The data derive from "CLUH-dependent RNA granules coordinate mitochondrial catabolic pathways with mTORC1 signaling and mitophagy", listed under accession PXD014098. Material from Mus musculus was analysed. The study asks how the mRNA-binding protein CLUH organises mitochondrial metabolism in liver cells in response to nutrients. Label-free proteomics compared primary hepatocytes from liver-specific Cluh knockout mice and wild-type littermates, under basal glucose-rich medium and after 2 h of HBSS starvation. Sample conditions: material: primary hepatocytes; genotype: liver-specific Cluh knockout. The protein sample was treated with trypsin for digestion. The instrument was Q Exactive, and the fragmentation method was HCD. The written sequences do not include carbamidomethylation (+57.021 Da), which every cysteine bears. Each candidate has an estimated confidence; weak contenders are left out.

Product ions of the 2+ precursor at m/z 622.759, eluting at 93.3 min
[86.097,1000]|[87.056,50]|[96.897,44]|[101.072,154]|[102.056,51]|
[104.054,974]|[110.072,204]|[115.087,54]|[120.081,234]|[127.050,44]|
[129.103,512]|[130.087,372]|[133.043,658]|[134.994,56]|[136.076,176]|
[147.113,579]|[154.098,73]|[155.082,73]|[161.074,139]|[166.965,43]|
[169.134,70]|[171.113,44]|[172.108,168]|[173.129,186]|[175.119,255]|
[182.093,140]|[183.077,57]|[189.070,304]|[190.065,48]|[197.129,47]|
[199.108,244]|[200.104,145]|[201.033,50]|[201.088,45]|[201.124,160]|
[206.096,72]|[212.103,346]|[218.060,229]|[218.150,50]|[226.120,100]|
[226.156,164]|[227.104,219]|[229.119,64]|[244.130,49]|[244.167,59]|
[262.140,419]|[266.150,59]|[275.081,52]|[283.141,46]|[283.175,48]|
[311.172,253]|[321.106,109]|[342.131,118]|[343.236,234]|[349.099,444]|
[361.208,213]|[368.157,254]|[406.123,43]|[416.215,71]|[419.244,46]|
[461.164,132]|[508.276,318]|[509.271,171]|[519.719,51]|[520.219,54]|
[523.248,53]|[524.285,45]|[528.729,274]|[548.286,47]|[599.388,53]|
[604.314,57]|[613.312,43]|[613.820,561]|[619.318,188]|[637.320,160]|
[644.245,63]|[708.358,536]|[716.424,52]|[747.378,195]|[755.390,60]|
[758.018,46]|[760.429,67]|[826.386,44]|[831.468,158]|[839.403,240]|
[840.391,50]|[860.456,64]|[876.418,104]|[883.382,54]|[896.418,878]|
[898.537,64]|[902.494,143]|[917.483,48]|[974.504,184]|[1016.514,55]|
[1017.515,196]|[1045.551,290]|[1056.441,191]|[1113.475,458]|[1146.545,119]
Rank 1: MGCGMAEFVDK (99%)
Explained intensity: 48% | Bonds covered: 10 of 10 | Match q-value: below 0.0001 | Precursor neutral mass: 1243.503 Da | Order taken from the database: none
Peak identities: 102.056 is imm(E); 104.054 is imm(M); 120.081 is imm(F); 129.103 is y1-H2O; 130.087 is y1-NH3; 133.043 is imm(C(cam)); 147.113 is y1; 161.074 is a2; 183.077 is int. AE-H2O; 189.070 is b2; 190.065 is int. GC-CO; 201.088 is int. AE; 218.060 is int. GC; 244.130 is y2-H2O; 262.140 is y2; 275.081 is int. GCG; 321.106 is a3; 349.099 is b3; 361.208 is y3; 406.123 is b4; 508.276 is y4; 519.719 is y9-H2O^2+; 520.219 is y9-NH3^2+; 528.729 is y9^2+; 637.320 is y5; 708.358 is y6; 839.403 is y7; 896.418 is y8; 1113.475 is y10